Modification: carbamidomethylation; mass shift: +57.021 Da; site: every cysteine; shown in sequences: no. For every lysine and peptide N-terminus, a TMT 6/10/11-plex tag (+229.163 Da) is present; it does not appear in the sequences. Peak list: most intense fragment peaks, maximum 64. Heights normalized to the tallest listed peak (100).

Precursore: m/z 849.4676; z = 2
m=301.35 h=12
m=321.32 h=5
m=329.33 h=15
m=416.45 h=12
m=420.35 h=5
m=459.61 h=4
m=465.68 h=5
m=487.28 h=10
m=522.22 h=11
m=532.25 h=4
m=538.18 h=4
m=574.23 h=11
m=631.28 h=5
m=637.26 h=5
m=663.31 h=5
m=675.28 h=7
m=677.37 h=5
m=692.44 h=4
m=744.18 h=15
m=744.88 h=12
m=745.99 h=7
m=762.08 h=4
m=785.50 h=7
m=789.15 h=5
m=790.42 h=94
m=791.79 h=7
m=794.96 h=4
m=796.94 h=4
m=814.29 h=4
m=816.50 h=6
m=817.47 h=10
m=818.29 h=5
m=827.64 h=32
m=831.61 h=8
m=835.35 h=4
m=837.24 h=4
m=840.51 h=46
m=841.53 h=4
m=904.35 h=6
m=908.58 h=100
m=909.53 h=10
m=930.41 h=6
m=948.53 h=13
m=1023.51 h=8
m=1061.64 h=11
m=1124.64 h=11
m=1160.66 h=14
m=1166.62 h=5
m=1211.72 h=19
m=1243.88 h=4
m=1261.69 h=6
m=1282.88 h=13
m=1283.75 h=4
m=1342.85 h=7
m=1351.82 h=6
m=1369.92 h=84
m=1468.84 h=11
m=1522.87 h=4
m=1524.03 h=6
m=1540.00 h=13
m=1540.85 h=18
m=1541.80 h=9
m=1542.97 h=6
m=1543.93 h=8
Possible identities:
1) VSASTDGTIVTVYR, near certain, 99%
Modifications: only the fixed ones | Mass error: +0.5 ppm | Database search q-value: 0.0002 | Protein match: Exoskeleton protein RP43 (PAPYR_3581, A0ABQ8UP16) | Protein positions: 2322-2335 | Species: Paratrimastix pyriformis
Fragment assignments:
a1	301.35
b1	329.33
b2	416.45
y3-NH3	420.35
b3	487.28
b4	574.23
b6	790.42
prec-H2O 2+	840.51
y8	908.58
y8 isotope	909.53
b8	948.53
y9	1023.51
b9	1061.64
y10	1124.64
b10	1160.66
y11	1211.72
b11	1261.69
y12	1282.88
y12 isotope	1283.75
b12-H2O	1342.85
y13-H2O	1351.82
y13	1369.92

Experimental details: The analysed material came from Paratrimastix pyriformis. Conditions of this sample: material: cells; tmt channels: differential centrifugation subcellular fractions (LOPIT). Proteins were proteolysed with trypsin. Setup: Orbitrap Fusion, CID. MS2 resolution: low (0.5 m/z tolerance).